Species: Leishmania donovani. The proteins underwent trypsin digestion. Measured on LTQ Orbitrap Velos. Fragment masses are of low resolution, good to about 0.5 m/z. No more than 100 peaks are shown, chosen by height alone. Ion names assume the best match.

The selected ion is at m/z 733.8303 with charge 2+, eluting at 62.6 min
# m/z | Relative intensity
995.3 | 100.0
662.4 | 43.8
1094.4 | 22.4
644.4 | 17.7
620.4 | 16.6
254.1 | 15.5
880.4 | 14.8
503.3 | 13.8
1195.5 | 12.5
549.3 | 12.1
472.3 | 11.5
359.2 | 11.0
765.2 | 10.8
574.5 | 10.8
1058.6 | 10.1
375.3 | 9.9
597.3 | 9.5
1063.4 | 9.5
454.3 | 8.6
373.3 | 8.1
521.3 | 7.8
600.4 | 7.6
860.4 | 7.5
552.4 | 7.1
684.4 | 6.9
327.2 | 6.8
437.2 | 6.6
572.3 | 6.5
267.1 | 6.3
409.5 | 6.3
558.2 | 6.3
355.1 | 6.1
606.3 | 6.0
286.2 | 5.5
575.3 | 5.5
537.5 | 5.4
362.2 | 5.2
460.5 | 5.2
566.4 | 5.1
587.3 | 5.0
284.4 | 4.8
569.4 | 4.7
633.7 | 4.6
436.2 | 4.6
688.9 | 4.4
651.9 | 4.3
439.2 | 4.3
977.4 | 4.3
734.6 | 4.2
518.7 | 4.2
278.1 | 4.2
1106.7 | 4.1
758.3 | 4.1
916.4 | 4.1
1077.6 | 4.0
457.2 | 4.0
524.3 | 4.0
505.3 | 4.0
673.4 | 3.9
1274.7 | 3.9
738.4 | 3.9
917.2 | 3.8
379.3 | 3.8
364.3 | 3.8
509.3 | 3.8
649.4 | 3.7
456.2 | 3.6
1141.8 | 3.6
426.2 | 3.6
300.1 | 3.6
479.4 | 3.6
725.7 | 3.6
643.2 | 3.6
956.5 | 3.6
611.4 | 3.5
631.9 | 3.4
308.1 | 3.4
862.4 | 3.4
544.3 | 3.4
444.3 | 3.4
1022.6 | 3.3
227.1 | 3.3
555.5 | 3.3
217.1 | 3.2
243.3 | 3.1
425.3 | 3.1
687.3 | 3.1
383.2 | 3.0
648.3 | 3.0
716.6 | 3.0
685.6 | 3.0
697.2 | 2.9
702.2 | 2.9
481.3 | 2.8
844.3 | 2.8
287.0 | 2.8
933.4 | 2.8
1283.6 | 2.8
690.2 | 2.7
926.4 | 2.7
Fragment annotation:
  254.1 b3-H2O
  355.1 b4-H2O
  373.3 b4
  375.3 y3
  444.3 a5
  454.3 b5-H2O
  472.3 b5
  569.4 b6-H2O
  684.4 b7-H2O
  765.2 y6
  844.3 b8-H2O
  880.4 y7
  995.3 y8
  1094.4 y9
  1195.5 y10
Peptide candidates:
1) LSATVDDC[Carbamidomethyl]DDTVR (0.99)
Mods: carbamidomethylation on C8
Molecular formula: C57H95N17O26S
Intensity explained: 34%
Bond coverage: 6 of 12
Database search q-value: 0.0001